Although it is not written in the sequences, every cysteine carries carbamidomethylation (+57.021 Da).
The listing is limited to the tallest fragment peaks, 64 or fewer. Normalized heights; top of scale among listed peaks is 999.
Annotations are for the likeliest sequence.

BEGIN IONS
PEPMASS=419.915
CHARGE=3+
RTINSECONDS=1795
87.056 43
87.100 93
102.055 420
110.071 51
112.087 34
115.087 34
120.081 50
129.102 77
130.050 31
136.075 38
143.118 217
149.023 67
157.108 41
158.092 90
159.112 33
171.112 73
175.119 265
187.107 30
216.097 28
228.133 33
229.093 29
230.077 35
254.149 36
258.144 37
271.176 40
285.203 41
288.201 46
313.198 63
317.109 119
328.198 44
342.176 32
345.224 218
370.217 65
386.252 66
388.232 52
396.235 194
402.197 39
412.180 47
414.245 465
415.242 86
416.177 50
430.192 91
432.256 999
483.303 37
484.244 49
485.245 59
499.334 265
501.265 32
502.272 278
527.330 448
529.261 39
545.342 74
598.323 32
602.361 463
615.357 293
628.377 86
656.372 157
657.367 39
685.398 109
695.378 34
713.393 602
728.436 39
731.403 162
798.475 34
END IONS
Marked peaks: 175.119 y1; 288.201 y2; 345.224 y3; 432.256 y4; 545.342 y5; 602.361 y6; 731.403 y7; 313.198 b3; 414.245 b4; 527.330 b5; 656.372 b6; 713.393 b7; 157.108 y1-H2O; 158.092 y1-NH3; 271.176 y2-NH3; 328.198 y3-NH3; 396.235 b4-H2O; 695.378 b7-H2O; 285.203 a3; 386.252 a4; 499.334 a5; 628.377 a6; 685.398 a7; 143.118 GI-CO internal; 171.112 GI internal; 258.144 GVT internal; 102.055 Imm-E; 112.087 Imm-R-NH3
Assignment: RGVTLEGISGLR
Match confidence: 99%
Mods: none
Molecular formula: C53H96N18O17
Monoisotopic mass: 1256.7201 Da
Share of listed intensity explained: 72%
Bond coverage: 9 of 11
Source protein: Acetyl-CoA acetyltransferase (HMP0721_1667, E6MHW2)
Location: 227-238
Organism: Pseudoramibacter alactolyticus
Order not fixed by the main ion series: R1-V3

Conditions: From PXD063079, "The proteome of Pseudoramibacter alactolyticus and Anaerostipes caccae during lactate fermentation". Species listed for the study: Anaerostipes caccae and Pseudoramibacter alactolyticus. Proteomics of the chain-elongating bacteria Pseudoramibacter alactolyticus and Anaerostipes caccae grown on lactate with added acetate. For P. alactolyticus, the effect of leaving out acetate on the soluble proteome was also tested by comparing cultures grown on lactate with and without acetate. Experimental condition: material: cells; time: mid-exponential phase. The digesting enzyme was trypsin. Data were collected with HCD fragmentation on Q Exactive.